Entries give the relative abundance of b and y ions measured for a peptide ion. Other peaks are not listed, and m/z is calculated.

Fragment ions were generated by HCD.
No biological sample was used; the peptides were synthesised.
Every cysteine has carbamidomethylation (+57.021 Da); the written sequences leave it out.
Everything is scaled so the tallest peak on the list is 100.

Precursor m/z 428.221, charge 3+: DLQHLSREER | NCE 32
175.119 [22] [y1] 229.118 [10] [b2] 304.162 [25] [y2] 338.672 [19] [y5^2] 357.177 [1] [b3]
395.214 [36] [y6^2] 433.204 [4] [y3] 463.744 [100] [y7^2] 494.236 [2] [b4] 527.773 [88] [y8^2]
584.315 [4] [y9^2] 589.305 [12] [y4] 676.337 [2] [y5] 789.421 [1] [y6]

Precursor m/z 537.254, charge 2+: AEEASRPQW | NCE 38
201.087 [60] [b2] 205.097 [7] [y1] 330.130 [10] [b3] 333.156 [2] [y2] 430.208 [21] [y3]
586.310 [8] [y4] 644.300 [7] [b6] 673.342 [43] [y5] 741.353 [1] [b7] 744.379 [65] [y6]
869.411 [5] [b8] 873.421 [100] [y7] 1002.464 [4] [y8]

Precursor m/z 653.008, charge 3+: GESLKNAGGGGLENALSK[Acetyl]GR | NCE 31
175.119 [5] [y1] 187.071 [10] [b2] 232.140 [18] [y2] 258.145 [3] [b5^2] 274.103 [7] [b3]
301.685 [4] [y5^2] 387.187 [4] [b4] 402.246 [20] [y3] 436.217 [4] [b10^2] 464.728 [7] [b11^2]
489.278 [100] [y4] 515.282 [2] [b5] 521.270 [4] [b12^2] 585.791 [7] [b13^2] 602.362 [93] [y5]
629.325 [5] [b6] 642.813 [4] [b14^2] 673.399 [38] [y6] 678.331 [26] [b15^2] 700.362 [8] [b7]
757.384 [4] [b8] 785.918 [4] [y16^2] 787.442 [66] [y7] 814.405 [5] [b9] 871.427 [5] [b10]
885.977 [3] [y18^2] 916.485 [39] [y8] 928.448 [53] [b11] 1029.569 [2] [y9] 1041.532 [14] [b12]
1170.575 [8] [b13] 1355.655 [3] [b15]

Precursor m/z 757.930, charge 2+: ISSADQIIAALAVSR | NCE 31
175.119 [4] [y1] 201.123 [8] [b2] 262.151 [8] [y2] 288.155 [2] [b3] 359.193 [2] [b4]
361.219 [7] [y3] 432.257 [15] [y4] 474.219 [6] [b5] 545.341 [13] [y5] 602.278 [13] [b6]
616.378 [26] [y6] 687.415 [58] [y7] 715.362 [8] [b7] 800.499 [100] [y8] 828.446 [2] [b8]
913.583 [39] [y9] 970.520 [1] [b10] 1041.641 [20] [y10] 1156.668 [23] [y11] 1227.706 [7] [y12]
1314.738 [8] [y13] 1401.770 [5] [y14]

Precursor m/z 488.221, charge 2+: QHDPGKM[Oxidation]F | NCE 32
166.086 [9] [y1] 266.125 [16] [b2] 313.122 [24] [y2] 355.663 [12] [y6^2] 381.152 [20] [b3]
405.682 [8] [b7^2] 424.192 [10] [y7^2] 441.217 [11] [y3] 498.238 [5] [y4] 595.291 [100] [y5]
663.321 [6] [b6] 710.318 [12] [y6]

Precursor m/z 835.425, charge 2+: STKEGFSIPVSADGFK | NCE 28
147.113 [4] [y1] 294.181 [3] [y2] 317.182 [5] [b3] 351.203 [15] [y3] 446.225 [24] [b4]
466.230 [3] [y4] 503.246 [4] [b5] 624.299 [11] [y6] 650.314 [13] [b6] 737.346 [5] [b7]
741.385 [32] [y14^2] 791.909 [4] [y15^2] 820.420 [100] [y8] 850.430 [18] [b8] 933.504 [16] [y9]
1020.536 [32] [y10] 1167.604 [9] [y11] 1224.626 [44] [y12] 1319.648 [5] [b13] 1353.668 [25] [y13]

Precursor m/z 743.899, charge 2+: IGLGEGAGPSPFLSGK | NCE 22
147.113 [1] [y1] 171.113 [4] [b2] 204.134 [13] [y2] 284.197 [10] [b3] 291.166 [30] [y3]
341.218 [9] [b4] 404.250 [11] [y4] 470.261 [25] [b5] 509.272 [7] [y11^2] 527.282 [6] [b6]
573.793 [2] [y12^2] 598.320 [31] [b7] 602.304 [17] [y13^2] 648.372 [21] [y6] 655.341 [17] [b8]
658.846 [36] [y14^2] 687.357 [27] [y15^2] 735.404 [21] [y7] 832.456 [48] [y8] 839.426 [9] [b10]
889.478 [100] [y9] 960.515 [21] [y10] 1017.536 [70] [y11] 1083.547 [7] [b12] 1146.579 [15] [y12]
1196.631 [19] [b13] 1203.600 [31] [y13] 1283.663 [9] [b14] 1340.684 [2] [b15] 1373.706 [2] [y15]

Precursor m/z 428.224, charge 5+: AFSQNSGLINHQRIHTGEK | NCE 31
147.113 [35] [y1] 219.113 [42] [b2] 276.155 [5] [y2] 306.145 [9] [b3] 333.177 [20] [y3]
369.200 [13] [y9^3] 407.215 [25] [y10^3] 420.738 [9] [y7^2] 434.225 [33] [y4] 444.909 [41] [y11^3]
482.604 [20] [y12^3] 484.767 [25] [y8^2] 501.611 [26] [y13^3] 530.622 [11] [y14^3] 548.246 [6] [b5]
553.297 [55] [y9^2] 571.283 [15] [y5] 585.289 [9] [b11^2] 602.312 [18] [b16^3] 610.318 [100] [y10^2]
611.322 [26] [y16^3] 666.860 [80] [y11^2] 684.367 [6] [y6] 723.402 [17] [y12^2] 727.368 [2] [b13^2]
751.913 [15] [y13^2] 795.429 [8] [y14^2] 840.469 [6] [y7] 852.450 [2] [y15^2] 968.527 [8] [y8]
1105.586 [2] [y9]

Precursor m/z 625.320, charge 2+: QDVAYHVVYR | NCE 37
175.119 [44] [y1] 244.093 [54] [b2] 337.193 [43] [y5^2] 338.182 [25] [y2] 343.161 [27] [b3]
414.198 [6] [b4] 418.724 [12] [y6^2] 437.251 [49] [y3] 454.243 [8] [y7^2] 503.777 [5] [y8^2]
536.319 [77] [y4] 561.291 [2] [y9^2] 673.378 [100] [y5] 714.321 [3] [b6] 813.389 [2] [b7]
836.441 [65] [y6] 907.478 [75] [y7] 1006.547 [26] [y8] 1121.574 [14] [y9]

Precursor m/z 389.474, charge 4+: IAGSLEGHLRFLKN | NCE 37
133.061 [98] [y1] 185.128 [57] [b2] 242.150 [8] [b3] 261.156 [100] [y2] 309.856 [5] [y7^3]
329.182 [6] [b4] 339.208 [6] [y5^2] 374.240 [6] [y3] 464.280 [70] [y7^2] 492.791 [60] [y8^2]
521.308 [13] [y4] 557.312 [44] [y9^2] 613.854 [13] [y10^2] 677.409 [65] [y5] 685.881 [7] [y12^2]
790.493 [85] [y6] 927.552 [22] [y7] 984.574 [67] [y8] 1113.616 [36] [y9]

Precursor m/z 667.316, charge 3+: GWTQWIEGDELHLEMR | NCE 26
175.119 [14] [y1] 244.108 [46] [b2] 306.159 [12] [y2] 343.176 [3] [y5^2] 345.156 [11] [b3]
435.202 [9] [y3] 473.214 [2] [b4] 548.286 [11] [y4] 550.264 [30] [y9^2] 614.785 [52] [y10^2]
659.294 [8] [b5] 671.327 [82] [y11^2] 685.345 [18] [y5] 764.367 [100] [y12^2] 772.378 [6] [b6]
798.429 [6] [y6] 828.396 [18] [y13^2] 878.920 [43] [y14^2] 1042.499 [3] [y8] 1099.520 [12] [y9]
1228.563 [18] [y10] 1341.647 [6] [y11]